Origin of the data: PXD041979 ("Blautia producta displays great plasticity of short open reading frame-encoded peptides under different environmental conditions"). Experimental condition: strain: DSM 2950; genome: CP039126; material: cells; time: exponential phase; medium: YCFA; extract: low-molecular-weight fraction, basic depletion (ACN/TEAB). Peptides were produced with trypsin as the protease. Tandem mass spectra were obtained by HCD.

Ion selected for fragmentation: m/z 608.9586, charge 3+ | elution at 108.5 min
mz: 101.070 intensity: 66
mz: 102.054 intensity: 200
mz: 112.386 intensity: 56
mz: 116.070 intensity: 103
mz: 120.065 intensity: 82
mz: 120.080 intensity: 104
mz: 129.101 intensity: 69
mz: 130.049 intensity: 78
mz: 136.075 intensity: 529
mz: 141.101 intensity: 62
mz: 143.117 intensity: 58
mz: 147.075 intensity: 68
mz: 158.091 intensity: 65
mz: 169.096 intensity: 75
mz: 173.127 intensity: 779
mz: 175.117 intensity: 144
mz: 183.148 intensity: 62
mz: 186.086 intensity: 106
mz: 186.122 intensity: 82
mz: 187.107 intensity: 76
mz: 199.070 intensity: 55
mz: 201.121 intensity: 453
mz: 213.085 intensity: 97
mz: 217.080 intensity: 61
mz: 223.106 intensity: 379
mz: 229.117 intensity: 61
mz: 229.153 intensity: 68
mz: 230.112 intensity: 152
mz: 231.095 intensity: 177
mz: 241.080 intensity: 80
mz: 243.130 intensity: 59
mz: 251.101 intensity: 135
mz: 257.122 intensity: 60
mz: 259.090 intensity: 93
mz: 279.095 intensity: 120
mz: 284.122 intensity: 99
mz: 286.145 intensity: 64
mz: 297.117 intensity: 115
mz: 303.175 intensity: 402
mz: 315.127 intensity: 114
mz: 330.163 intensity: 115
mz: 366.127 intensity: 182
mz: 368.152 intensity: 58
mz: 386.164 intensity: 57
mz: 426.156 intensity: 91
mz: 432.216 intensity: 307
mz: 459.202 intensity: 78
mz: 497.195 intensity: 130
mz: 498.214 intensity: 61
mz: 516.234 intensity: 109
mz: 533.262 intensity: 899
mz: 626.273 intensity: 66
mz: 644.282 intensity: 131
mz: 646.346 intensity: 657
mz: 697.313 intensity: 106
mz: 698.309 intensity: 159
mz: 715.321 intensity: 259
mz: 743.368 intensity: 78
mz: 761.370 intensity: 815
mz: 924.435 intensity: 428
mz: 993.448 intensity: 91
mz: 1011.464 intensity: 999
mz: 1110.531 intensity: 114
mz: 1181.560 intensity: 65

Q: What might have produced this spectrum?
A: SLEEGQAVSYDLTEGAR
Estimated confidence: confident
Could also be: -

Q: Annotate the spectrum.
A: 101.07 -> imm. Q, 102.05 -> imm. E, 136.08 -> imm. Y, 158.09 -> y1-NH3, 169.10 -> int VS-H2O, 173.13 -> a2, 175.12 -> y1, 186.09 -> int GQ, 187.11 -> int VS, 201.12 -> b2, 213.09 -> int TE-H2O, 223.11 -> int SY-CO, 229.12 -> int DL, 231.10 -> int TE, 241.08 -> int EE-H2O, 243.13 -> int LE, 251.10 -> int SY, 257.12 -> int GQA, 259.09 -> int EE, 279.10 -> int YD, 286.15 -> y3-NH3, 297.12 -> int EGQ-H2O, 303.18 -> y3, 315.13 -> int EGQ, 330.16 -> b3, 366.13 -> int SYD, 386.16 -> int EGQA, 432.22 -> y4, 459.20 -> b4, 498.21 -> b5-H2O, 533.26 -> y5, 626.27 -> b6-H2O, 644.28 -> b6, 646.35 -> y6, 697.31 -> b7-H2O, 715.32 -> b7, 743.37 -> y7-H2O, 761.37 -> y7, 924.44 -> y8, 993.45 -> y9-H2O, 1011.46 -> y9, 1110.53 -> y10, 1181.56 -> y11